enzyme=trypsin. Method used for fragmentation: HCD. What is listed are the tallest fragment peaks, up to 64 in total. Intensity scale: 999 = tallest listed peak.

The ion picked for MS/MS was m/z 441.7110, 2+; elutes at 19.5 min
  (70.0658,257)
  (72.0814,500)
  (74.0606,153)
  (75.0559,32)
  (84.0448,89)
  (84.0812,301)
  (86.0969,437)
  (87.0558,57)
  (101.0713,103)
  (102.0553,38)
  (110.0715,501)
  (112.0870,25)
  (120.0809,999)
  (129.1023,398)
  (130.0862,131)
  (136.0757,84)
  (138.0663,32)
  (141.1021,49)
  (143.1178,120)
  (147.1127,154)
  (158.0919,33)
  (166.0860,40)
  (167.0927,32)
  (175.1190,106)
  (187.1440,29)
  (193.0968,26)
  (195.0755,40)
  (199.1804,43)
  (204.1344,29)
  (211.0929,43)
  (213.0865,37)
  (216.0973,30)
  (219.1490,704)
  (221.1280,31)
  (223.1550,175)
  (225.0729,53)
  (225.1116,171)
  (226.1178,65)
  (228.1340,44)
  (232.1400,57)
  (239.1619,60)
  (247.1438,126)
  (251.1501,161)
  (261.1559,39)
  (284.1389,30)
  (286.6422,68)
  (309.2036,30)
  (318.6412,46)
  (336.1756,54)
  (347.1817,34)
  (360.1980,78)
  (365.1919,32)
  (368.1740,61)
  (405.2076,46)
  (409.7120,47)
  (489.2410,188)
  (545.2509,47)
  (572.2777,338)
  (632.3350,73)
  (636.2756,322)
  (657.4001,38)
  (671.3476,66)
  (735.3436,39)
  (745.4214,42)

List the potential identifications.
FVM[+15.9949]EQGR (confidence 99%)

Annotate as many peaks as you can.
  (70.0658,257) ?
  (72.0814,500) immonium V
  (74.0606,153) ?
  (75.0559,32) ?
  (84.0448,89) immonium E-H2O
  (84.0812,301) ?
  (86.0969,437) ?
  (87.0558,57) ?
  (101.0713,103) immonium Q
  (102.0553,38) immonium E
  (110.0715,501) ?
  (112.0870,25) immonium R-NH3
  (120.0809,999) immonium F
  (129.1023,398) ?
  (130.0862,131) ?
  (136.0757,84) ?
  (138.0663,32) ?
  (141.1021,49) ?
  (143.1178,120) ?
  (147.1127,154) ?
  (158.0919,33) y1-NH3
  (166.0860,40) ?
  (167.0927,32) ?
  (175.1190,106) y1
  (187.1440,29) ?
  (193.0968,26) ?
  (195.0755,40) ?
  (199.1804,43) ?
  (204.1344,29) ?
  (211.0929,43) ?
  (213.0865,37) ?
  (216.0973,30) ?
  (219.1490,704) a2
  (221.1280,31) ?
  (223.1550,175) ?
  (225.0729,53) ?
  (225.1116,171) ?
  (226.1178,65) ?
  (228.1340,44) ?
  (232.1400,57) y2
  (239.1619,60) ?
  (247.1438,126) b2
  (251.1501,161) ?
  (261.1559,39) ?
  (284.1389,30) ?
  (286.6422,68) y5-CH4SO++
  (309.2036,30) ?
  (318.6412,46) y5++
  (336.1756,54) y6-CH4SO++
  (347.1817,34) ?
  (360.1980,78) y3
  (365.1919,32) ?
  (368.1740,61) y6++
  (405.2076,46) ?
  (409.7120,47) precursor-CH4SO++
  (489.2410,188) y4
  (545.2509,47) ?
  (572.2777,338) y5-CH4SO
  (632.3350,73) ?
  (636.2756,322) y5
  (657.4001,38) ?
  (671.3476,66) y6-CH4SO
  (735.3436,39) y6
  (745.4214,42) ?

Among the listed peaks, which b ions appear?
b2.

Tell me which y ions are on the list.
y1, y2, y3, y4, y5 and y6.

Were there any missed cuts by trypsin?
None were missed.